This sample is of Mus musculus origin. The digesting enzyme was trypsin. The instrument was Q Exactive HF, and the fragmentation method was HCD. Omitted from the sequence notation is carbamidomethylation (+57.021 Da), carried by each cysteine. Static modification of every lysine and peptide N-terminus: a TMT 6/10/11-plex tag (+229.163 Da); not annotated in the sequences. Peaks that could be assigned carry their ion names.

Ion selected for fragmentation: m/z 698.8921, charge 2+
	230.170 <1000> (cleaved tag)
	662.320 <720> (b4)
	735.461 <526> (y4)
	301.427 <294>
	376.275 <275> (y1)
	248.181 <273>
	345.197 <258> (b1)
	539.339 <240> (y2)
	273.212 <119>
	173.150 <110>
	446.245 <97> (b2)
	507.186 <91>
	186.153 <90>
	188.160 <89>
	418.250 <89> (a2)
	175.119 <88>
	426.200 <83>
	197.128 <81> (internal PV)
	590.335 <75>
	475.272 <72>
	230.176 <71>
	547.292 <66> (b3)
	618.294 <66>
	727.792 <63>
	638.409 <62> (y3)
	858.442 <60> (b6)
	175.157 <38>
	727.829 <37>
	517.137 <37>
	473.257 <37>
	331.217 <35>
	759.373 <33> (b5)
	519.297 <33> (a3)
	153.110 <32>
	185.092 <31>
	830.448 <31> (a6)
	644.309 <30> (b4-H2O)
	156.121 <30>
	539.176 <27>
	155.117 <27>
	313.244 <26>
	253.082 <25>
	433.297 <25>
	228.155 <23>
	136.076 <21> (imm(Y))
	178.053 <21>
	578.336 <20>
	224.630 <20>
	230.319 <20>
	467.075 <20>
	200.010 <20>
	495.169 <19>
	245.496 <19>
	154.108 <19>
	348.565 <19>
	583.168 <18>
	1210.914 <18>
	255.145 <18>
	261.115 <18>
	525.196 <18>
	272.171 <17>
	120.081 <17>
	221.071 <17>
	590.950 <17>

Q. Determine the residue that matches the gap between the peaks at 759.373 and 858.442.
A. Taking the difference yields 99.069, in agreement with valine (V), residue mass 99.068.

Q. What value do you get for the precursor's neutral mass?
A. 1395.770 Da, i.e. (m/z − 1.00728) × 2.

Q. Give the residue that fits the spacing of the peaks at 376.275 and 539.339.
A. The residue mass of tyrosine (Y) is 163.063, which matches the gap of 163.064.

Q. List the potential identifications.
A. DTTDPVYK
How sure: high, 99%